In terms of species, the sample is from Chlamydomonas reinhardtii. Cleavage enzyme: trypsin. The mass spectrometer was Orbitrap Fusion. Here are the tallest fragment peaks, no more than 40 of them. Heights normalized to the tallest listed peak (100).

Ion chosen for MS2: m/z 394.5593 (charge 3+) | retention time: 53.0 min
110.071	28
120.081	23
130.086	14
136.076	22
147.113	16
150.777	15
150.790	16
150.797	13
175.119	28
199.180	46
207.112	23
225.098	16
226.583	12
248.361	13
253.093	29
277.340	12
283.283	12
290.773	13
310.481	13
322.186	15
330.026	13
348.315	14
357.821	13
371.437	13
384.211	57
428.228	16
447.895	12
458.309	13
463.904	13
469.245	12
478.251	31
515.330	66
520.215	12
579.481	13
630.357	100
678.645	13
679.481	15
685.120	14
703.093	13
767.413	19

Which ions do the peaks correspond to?
110.071: imm(H), 175.119: y1, 199.180: a2, 225.098: SH internal, 253.093: HD internal, 384.211: y7++, 458.309: y4, 469.245: y9-H2O++, 478.251: y9++, 515.330: y5, 630.357: y6, 767.413: y7

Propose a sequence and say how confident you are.
LITSHDGGILR (99%)

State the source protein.
Eukaryotic translation initiation factor 3 subunit I (CHLRE_03g194400v5, A8IWL4), residues 161 to 171.